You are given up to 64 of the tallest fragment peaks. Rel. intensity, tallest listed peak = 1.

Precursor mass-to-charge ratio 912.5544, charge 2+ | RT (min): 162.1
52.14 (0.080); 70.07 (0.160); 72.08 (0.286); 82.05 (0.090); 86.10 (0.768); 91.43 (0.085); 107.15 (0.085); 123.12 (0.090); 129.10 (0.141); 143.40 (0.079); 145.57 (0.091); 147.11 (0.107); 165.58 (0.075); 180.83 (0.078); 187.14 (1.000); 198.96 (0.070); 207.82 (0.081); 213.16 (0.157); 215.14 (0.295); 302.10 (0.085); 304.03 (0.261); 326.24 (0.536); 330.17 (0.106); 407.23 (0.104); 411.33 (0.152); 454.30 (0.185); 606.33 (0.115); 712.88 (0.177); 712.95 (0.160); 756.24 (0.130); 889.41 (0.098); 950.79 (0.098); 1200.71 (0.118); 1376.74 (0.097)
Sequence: VLLIGAGPTGLILAQLM(ox)K
Estimated probability: 0.90
Chemical formula: C84H150N20O22S
Calculated mass: 1823.0954 Da
Share of listed intensity explained: 40%
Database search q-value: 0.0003
Species: Cryptococcus neoformans
Residues the ladder does not order: V1-L2, I4-G7, P8-L13, A14-Q15, L16-M17
Labelled peaks: immonium L/I 86.10, b3 326.24, immonium V 72.08, immonium P 70.07, b2 213.16, y1-H2O 129.10, y11 1200.71, y5 606.33, y1 147.11, y3 407.23

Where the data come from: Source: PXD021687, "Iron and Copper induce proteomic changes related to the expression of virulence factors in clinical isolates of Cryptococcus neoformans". Sample from Cryptococcus neoformans VNI. Conditions of this sample: strain: clinical isolate 2807 (VNI); material: cytoplasmic protein extract of yeast cells; medium: minimal medium. Digested with trypsin. Which instrument? Q Exactive HF.